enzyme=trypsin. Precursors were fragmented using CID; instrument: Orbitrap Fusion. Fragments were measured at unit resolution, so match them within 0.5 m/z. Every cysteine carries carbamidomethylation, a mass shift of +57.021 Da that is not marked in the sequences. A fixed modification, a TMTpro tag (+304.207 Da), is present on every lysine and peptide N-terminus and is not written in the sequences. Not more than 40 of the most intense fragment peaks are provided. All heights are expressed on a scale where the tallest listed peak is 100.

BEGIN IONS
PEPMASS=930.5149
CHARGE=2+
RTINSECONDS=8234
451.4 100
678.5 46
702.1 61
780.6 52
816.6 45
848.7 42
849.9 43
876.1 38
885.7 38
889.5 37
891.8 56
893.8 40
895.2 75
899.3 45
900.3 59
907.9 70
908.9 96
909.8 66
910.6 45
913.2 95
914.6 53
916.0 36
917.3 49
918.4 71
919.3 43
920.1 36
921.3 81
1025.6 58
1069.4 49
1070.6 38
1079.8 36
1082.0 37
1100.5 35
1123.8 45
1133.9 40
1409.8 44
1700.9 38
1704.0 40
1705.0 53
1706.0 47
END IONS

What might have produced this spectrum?
* LMEICESLEK 98%

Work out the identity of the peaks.
451.4 = y1 | 921.3 = precursor-H2O++ | 780.6 = y4 | 1069.4 = y6 | 678.5 = b3 | 1409.8 = b9 | 1070.6 = y6 13C